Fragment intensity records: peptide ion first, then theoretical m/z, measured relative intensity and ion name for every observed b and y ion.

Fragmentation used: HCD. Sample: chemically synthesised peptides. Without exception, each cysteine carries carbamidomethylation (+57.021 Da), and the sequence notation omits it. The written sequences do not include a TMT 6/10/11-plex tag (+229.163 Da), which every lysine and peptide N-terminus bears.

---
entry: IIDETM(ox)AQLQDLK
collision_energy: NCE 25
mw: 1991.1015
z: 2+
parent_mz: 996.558
mz_array: [343.254,376.276,456.338,489.360,571.365,604.387,700.408,732.445,801.456,825.435,845.529,948.491,973.588,1019.528,1044.625,1147.587,1191.661,1260.671,1292.708,1388.729,1421.751,1503.756,1536.778,1616.840,1649.862]
intensity_array: [380,360,280,999,739,220,230,200,150,30,220,140,160,140,190,180,80,100,140,100,350,420,160,100,160]
ion: ["b1","y1","b2","y2","b3","y3","b4","y4","b5","y12 2+","y5","b6","y6","b7","y7","b8","y8","b9","y9","b10","y10","b11","y11","b12","y12"]

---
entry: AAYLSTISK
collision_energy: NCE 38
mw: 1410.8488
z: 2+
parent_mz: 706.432
mz_array: [301.207,372.244,376.276,463.308,535.308,576.392,648.392,677.440,735.424,764.472,836.472,877.556,949.556,1036.588,1040.619,1111.656]
intensity_array: [739,869,430,799,999,300,619,310,340,739,340,410,230,150,280,290]
ion: ["b1","b2","y1","y2","b3","y3","b4","y4","b5","y5","b6","y6","b7","b8","y7","y8"]

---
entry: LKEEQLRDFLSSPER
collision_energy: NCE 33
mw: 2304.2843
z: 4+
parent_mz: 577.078
mz_array: [175.119,490.961,575.278,635.700,711.065]
intensity_array: [999,666,666,666,999]
ion: ["y1","b8 3+","y5","b12 3+","b14 3+"]